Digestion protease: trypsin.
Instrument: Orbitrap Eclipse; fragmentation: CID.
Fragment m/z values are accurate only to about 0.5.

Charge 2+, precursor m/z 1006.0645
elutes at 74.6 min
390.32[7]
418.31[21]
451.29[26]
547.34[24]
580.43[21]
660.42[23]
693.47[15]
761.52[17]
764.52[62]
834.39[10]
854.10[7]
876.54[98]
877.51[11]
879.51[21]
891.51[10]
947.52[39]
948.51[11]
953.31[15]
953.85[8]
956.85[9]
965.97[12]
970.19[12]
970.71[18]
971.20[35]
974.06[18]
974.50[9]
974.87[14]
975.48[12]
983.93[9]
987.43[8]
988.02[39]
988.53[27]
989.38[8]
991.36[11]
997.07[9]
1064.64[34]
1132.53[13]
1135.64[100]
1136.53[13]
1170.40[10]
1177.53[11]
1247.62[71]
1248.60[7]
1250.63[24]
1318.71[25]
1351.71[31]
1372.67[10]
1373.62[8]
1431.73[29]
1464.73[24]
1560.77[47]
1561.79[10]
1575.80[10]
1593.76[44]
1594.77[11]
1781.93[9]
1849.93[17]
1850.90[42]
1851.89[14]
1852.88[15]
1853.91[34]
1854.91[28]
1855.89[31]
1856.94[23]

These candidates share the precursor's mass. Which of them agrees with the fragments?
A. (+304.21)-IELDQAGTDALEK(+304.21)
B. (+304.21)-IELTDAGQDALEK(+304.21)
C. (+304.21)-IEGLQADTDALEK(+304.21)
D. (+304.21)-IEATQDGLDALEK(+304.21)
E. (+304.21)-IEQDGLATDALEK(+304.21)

B ((+304.21)-IELTDAGQDALEK(+304.21)). Matches (b and y ions) = 17 for A, 22 for B, 14 for C, 14 for D and 14 for E.

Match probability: 0.99
Assignments:
ion	m/z
a1	390.32
b1	418.31
y1	451.29
b2	547.34
y2	580.43
b3	660.42
y3	693.47
b4	761.52
y4	764.52
b5	876.54
b5 isotope	877.51
y5	879.51
b6	947.52
b6 isotope	948.51
precursor-H2O(2+)	997.07
y7	1064.64
b8	1132.53
y8	1135.64
y8 isotope	1136.53
b9	1247.62
b9 isotope	1248.60
y9	1250.63
b10	1318.71
y10	1351.71
b11	1431.73
y11	1464.73
b12	1560.77
b12 isotope	1561.79
y12-H2O	1575.80
y12	1593.76
y12 isotope	1594.77